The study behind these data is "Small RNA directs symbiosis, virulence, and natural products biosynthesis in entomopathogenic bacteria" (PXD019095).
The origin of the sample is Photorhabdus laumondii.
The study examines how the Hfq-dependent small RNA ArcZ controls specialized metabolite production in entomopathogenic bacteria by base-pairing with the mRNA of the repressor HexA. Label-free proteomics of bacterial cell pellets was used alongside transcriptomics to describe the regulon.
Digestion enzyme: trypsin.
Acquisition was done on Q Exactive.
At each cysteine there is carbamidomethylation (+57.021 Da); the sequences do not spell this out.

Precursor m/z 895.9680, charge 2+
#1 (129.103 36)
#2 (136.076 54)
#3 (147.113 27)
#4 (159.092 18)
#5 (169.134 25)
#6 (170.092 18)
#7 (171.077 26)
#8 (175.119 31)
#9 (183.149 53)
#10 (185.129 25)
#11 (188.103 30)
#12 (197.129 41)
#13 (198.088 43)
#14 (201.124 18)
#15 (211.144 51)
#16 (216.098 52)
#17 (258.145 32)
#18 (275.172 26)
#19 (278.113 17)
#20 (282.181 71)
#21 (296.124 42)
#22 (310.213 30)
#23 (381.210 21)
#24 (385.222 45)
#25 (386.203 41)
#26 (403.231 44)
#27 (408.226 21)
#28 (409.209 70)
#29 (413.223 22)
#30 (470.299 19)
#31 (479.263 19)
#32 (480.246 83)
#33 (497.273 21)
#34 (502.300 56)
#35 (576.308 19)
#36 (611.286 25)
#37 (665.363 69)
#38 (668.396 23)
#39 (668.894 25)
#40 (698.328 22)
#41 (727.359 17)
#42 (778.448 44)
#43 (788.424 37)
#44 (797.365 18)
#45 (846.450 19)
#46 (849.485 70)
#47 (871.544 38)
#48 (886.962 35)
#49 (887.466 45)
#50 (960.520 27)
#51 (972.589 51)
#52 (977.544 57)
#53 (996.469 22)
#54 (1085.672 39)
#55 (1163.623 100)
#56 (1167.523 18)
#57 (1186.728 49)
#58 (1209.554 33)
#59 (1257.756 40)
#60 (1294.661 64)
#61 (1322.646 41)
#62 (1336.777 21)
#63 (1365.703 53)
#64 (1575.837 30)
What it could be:
1. QSPLAMWQALYVQQK [very high]
Modified residues: none | Molecular formula: C82H127N21O22S | Monoisotopic mass: 1789.9185 Da | Bonds covered: 12 of 14 | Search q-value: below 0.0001 | Species: Photorhabdus laumondii
Interpreted peaks: 129.103 y1-18, 136.076 imm Y, 147.113 y1, 159.092 imm W, 183.149 internal-PL-28, 185.129 internal-LA, 188.103 a2, 198.088 b2-18, 211.144 internal-PL, 216.098 b2, 258.145 y2-17, 275.172 y2, 282.181 internal-PLA, 296.124 b3-17, 385.222 y3-18, 386.203 y3-17, 403.231 y3, 408.226 b4-18, 409.209 b4-17, 413.223 internal-PLAM, 479.263 b5-18, 480.246 b5-17, 497.273 b5, 502.300 y4, 611.286 b6-17, 665.363 y5, 727.359 internal-PLAMWQ, 778.448 y6, 788.424 y13^2, 797.365 b7-17, 849.485 y7, 886.962 precursor-18^2, 887.466 precursor-18^2 isotope, 960.520 y8-17, 977.544 y8, 996.469 b9-17, 1163.623 y9, 1294.661 y10, 1365.703 y11, 1575.837 y13